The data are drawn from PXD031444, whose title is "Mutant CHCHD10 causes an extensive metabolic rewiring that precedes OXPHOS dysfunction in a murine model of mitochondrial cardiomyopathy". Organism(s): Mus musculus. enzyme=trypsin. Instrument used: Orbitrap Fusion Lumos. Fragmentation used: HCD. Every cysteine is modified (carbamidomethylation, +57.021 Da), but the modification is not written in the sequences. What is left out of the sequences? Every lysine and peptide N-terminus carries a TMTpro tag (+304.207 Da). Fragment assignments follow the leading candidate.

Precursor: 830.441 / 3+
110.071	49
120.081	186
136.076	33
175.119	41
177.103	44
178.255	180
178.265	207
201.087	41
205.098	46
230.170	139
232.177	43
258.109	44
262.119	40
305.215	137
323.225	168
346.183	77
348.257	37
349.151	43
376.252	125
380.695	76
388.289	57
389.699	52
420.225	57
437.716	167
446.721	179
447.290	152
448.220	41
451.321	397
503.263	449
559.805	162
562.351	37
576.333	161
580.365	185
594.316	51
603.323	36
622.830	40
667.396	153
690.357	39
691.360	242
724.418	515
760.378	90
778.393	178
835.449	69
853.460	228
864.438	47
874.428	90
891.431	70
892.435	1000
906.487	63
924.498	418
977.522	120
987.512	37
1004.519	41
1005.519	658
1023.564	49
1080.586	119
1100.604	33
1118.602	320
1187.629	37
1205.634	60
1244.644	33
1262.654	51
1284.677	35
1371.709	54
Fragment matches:
451.321 → y1+ +K
580.365 → y2+ +E
667.396 → y3+ +S
724.418 → y4+ +G
853.460 → y5+ +E
924.498 → y6+ +A
1023.564 → y7+ +V
1080.586 → y8+ +G
1284.677 → y10+ +GF
1371.709 → y11+ +S
376.252 → b1+ +A
447.290 → b2+ +A
576.333 → b3+ +E
691.360 → b4+ +D
778.393 → b5+ +S
892.435 → b6+ +N
1005.519 → b7+ +L
1118.602 → b8+ +I
1205.634 → b9+ +S
1262.654 → b10+ +G
562.351 → y2-H2O+
835.449 → y5-H2O+
906.487 → y6-H2O+
760.378 → b5-H2O+
874.428 → b6-H2O+
987.512 → b7-H2O+
1187.629 → b9-H2O+
1244.644 → b10-H2O+
348.257 → a1+
864.438 → a6+
977.522 → a7+
177.103 → int. GF-CO
201.087 → int. AE
205.098 → int. GF
258.109 → int. AEG
262.119 → int. GFG
349.151 → int. SGFG
120.081 → F immonium
305.215 → cleaved tag
Rank 1: AAEDSNLISGFGVAEGSEK
Chance of being right: 0.99
PTMs: only the fixed ones; Bonds covered: 18 of 18; Taxon: Mus musculus; Measured neutral mass: 2488.301 Da; Order taken from the database: none